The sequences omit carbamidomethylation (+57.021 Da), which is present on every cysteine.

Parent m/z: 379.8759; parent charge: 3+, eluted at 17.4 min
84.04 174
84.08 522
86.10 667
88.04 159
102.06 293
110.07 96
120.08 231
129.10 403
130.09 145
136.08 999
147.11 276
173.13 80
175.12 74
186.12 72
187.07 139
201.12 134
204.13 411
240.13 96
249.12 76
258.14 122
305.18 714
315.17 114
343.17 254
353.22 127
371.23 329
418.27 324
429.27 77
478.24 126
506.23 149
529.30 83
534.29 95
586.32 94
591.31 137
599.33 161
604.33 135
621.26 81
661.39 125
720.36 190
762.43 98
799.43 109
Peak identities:
- 147.11: y1 +K
- 204.13: y2 +G
- 305.18: y3 +T
- 418.27: y4 +I
- 604.33: y6 +GE
- 258.14: b2 +KE
- 371.23: b3 +L
- 534.29: b4 +Y
- 591.31: b5 +G
- 720.36: b6 +E
- 129.10: y1-H2O
- 130.09: y1-NH3
- 186.12: y2-H2O
- 201.12: y4-NH3++
- 529.30: y5-H2O
- 586.32: y6-H2O
- 240.13: b2-H2O
- 353.22: b3-H2O
- 187.07: internal-GE
- 84.04: immonium E-H2O
- 84.08: immonium K-NH3
- 86.10: immonium L/I
- 102.06: immonium E
- 136.08: immonium Y
Top candidate: KELYGEITGK [99%]
Elemental formula: C51H84N12O17 | Calculated monoisotopic mass: 1136.6077 Da | Error: -1.6 ppm | Share of listed intensity explained: 77% | Backbone bonds with an ion: 8 of 9 | Protein: Protein farnesyltransferase/geranylgeranyltransferase type-1 subunit alpha (SMACR_03092, A0A8S8ZDD7) | Position in protein: 212-221

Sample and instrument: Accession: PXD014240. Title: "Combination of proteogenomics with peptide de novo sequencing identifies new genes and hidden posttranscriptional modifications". The analysed material came from Sordaria macrospora. The digestion used trypsin.